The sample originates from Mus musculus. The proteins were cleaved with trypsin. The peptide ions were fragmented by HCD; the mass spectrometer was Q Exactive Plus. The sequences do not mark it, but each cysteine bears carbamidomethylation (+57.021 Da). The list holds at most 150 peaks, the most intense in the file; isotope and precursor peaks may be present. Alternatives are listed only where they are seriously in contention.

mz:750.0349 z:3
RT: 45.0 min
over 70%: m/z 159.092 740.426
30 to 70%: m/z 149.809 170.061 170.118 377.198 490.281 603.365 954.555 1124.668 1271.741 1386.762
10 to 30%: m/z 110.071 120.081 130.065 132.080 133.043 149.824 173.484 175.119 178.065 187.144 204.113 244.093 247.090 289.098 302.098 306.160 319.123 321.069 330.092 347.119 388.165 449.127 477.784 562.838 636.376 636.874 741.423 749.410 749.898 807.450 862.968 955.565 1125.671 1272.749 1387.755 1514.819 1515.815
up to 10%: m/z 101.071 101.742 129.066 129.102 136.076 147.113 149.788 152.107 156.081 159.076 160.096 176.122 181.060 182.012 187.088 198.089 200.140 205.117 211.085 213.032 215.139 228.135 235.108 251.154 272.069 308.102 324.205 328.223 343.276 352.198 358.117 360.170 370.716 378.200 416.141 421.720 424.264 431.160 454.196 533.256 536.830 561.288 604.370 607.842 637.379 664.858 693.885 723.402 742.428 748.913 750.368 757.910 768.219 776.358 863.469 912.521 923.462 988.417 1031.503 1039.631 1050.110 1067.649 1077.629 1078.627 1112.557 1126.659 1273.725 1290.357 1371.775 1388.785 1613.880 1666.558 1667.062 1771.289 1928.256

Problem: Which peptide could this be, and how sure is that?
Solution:
1. WCCQVQDFGLK(+86.04)HLLAMR (prob. 0.90)

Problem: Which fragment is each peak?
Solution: 175.119 = y1; 306.160 = y2; 377.198 = y3; 490.281 = y4; 603.365 = y5; 740.426 = y6; 370.716 = y6²⁺; 954.555 = y7; 477.784 = y7²⁺; 1067.649 = y8; 1124.668 = y9; 562.838 = y9²⁺; 1271.741 = y10; 636.376 = y10²⁺; 1386.762 = y11; 693.885 = y11²⁺; 1514.819 = y12; 757.910 = y12²⁺; 1613.880 = y13; 807.450 = y13²⁺; 1031.503 = y16²⁺; 347.119 = b2; 360.170 = y3-NH3; 723.402 = y6-NH3; 862.968 = y14-NH3²⁺; 319.123 = a2; 200.140 = int(QV-CO); 228.135 = int(QV); 244.093 = int(QD); 251.154 = int(HL); 289.098 = int(CQ); 321.069 = int(CC); 324.205 = int(K(+86.04)H-CO); 328.223 = int(LK(+86.04)); 352.198 = int(K(+86.04)H); 388.165 = int(CQV); 449.127 = int(CCQ); 101.071 = immonium Q; 110.071 = immonium H; 120.081 = immonium F; 133.043 = immonium C(cam); 159.092 = immonium W; 160.096 = immonium W+i; 176.122 = y1+i; 378.200 = y3+i; 604.370 = y5+i; 636.874 = y10²⁺+i; 637.379 = y10²⁺+2i; 741.423 = y6+i; 742.428 = y6+2i; 863.469 = y14-NH3²⁺+i; 955.565 = y7+i; 1125.671 = y9+i; 1272.749 = y10+i; 1387.755 = y11+i; 1515.815 = y12+i